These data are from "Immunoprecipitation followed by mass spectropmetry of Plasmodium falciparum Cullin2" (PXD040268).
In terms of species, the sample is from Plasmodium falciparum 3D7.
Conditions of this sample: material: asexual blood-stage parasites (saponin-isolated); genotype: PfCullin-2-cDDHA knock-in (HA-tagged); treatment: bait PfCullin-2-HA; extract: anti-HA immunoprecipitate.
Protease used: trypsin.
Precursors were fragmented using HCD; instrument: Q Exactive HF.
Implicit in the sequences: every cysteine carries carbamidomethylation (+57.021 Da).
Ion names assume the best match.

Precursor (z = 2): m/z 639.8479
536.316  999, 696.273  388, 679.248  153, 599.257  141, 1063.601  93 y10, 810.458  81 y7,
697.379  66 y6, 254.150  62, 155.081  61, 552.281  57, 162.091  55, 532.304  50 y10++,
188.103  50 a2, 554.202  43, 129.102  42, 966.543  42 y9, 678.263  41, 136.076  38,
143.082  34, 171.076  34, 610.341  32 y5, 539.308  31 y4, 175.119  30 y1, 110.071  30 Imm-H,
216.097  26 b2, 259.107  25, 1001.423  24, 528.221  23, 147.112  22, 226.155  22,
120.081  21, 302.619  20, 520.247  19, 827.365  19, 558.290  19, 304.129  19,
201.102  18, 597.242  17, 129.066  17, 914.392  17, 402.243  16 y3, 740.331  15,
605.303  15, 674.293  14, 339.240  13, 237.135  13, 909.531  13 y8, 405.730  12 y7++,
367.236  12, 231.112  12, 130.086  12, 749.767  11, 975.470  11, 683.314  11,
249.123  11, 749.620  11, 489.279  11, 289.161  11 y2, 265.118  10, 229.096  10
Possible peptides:
  NTPGVLSAHINR: confident, 99%
PTMs: none; Theoretical neutral mass: 1277.6840 Da; Mass error: -2.2 ppm; Intensity explained: 18%; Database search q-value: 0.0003; Observed mass: 1277.681 Da